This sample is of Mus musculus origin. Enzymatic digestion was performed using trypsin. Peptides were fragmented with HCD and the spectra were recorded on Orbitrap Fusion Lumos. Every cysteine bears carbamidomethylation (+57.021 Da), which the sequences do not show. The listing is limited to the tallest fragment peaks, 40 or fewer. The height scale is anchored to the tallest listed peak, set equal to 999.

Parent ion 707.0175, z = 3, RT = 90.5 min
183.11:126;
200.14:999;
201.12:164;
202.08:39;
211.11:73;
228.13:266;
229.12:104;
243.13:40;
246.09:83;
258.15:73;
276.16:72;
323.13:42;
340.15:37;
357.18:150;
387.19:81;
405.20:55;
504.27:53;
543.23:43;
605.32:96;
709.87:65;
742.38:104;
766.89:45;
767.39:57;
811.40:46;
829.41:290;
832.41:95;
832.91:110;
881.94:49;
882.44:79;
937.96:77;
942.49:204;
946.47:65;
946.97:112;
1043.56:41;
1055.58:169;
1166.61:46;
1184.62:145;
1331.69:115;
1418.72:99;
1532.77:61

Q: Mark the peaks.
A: y2 +EK at 276.16, y3 +E at 405.20, y4 +V at 504.27, y5 +T at 605.32, y6 +H at 742.38, y7 +S at 829.41, y8 +L at 942.49, y9 +L at 1055.58, y10 +E at 1184.62, y11 +F at 1331.69, y12 +S at 1418.72, y12^2+ at 709.87, y13 +N at 1532.77, y13^2+ at 766.89, y14^2+ +M at 832.41, y15^2+ +V at 881.94, y16^2+ +E at 946.47, b2 +NI at 228.13, b3 +E at 357.18, y2-18 at 258.15, y3-18 at 387.19, y7-18 at 811.40, y10-18 at 1166.61, b2-17 at 211.11, b3-17 at 340.15, a2 at 200.14, internal LS-18 at 183.11, internal LS at 201.12, internal NS at 202.08, internal EV at 229.12, internal IE at 243.13, internal MN at 246.09, y13^2+ M+1 at 767.39, y14^2+ M+1 at 832.91, y15^2+ M+1 at 882.44, y16^2+ M+1 at 946.97

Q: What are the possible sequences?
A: NIEVMNSFELLSHTVEEK
Match confidence: high